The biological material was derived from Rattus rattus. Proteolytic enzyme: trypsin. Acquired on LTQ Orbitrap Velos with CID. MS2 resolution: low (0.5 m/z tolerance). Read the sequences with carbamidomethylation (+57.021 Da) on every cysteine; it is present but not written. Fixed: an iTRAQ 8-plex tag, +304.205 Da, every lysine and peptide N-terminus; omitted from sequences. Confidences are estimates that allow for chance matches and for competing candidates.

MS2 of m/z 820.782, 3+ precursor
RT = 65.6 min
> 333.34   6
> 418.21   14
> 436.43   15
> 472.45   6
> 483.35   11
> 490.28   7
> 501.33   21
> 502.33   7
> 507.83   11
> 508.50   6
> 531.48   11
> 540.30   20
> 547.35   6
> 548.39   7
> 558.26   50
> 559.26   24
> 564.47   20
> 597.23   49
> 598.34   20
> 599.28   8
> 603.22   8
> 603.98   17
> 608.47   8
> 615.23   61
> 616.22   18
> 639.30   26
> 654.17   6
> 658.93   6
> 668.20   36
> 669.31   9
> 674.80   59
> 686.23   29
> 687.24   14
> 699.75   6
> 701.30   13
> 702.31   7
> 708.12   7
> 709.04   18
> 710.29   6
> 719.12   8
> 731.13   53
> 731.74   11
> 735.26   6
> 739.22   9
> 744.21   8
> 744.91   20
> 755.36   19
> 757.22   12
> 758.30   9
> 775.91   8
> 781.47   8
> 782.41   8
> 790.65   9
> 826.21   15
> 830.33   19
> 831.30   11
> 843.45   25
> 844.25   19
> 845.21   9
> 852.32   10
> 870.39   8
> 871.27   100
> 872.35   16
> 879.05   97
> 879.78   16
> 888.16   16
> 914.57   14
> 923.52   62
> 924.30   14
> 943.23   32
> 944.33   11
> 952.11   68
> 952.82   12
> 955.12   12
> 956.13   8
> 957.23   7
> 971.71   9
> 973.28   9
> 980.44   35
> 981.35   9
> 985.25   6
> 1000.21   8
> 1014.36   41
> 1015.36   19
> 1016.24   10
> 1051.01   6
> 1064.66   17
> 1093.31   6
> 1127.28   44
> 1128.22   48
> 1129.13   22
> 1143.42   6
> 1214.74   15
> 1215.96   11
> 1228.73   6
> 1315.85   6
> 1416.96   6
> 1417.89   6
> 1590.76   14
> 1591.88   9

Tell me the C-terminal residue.
Arginine (R).

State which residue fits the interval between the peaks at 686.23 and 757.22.
Measured gap 70.99 versus residue mass 71.04: a match to alanine (A).

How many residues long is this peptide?
It has 23 residues.

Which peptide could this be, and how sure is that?
#1 LLGLELALSSDAESAAGGPAGTR, very high, 99%

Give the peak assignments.
* 333.34 = y3
* 501.33 = y5
* 558.26 = y6
* 615.23 = y7
* 686.23 = y8
* 757.22 = y9
* 973.28 = y11
* 418.21 = b1
* 701.30 = b4
* 830.33 = b5
* 1014.36 = b7
* 1214.74 = b9
* 1416.96 = b11
* 709.04 = b11++
* 744.21 = b12++
* 852.32 = b14++
* 888.16 = b15++
* 923.52 = b16++
* 952.11 = b17++
* 980.44 = b18++
* 1064.66 = b20++
* 1093.31 = b21++
* 1143.42 = b22++
* 597.23 = y7-H2O
* 739.22 = y9-H2O
* 699.75 = b11-H2O++
* 735.26 = b12-H2O++
* 843.45 = b14-H2O++
* 879.05 = b15-H2O++
* 914.57 = b16-H2O++
* 943.23 = b17-H2O++ or b6
* 502.33 = y5 isotope
* 559.26 = y6 isotope
* 598.34 = y7-H2O isotope
* 616.22 = y7 isotope
* 687.24 = y8 isotope
* 702.31 = b4 isotope
* 831.30 = b5 isotope
* 1015.36 = b7 isotope
* 1417.89 = b11 isotope

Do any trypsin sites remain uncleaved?
Missed cleavages: none.

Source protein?
Microtubule crosslinking factor 2 (Mtcl2, A0A8I5ZZ05, Rattus norvegicus), residues 373 to 395.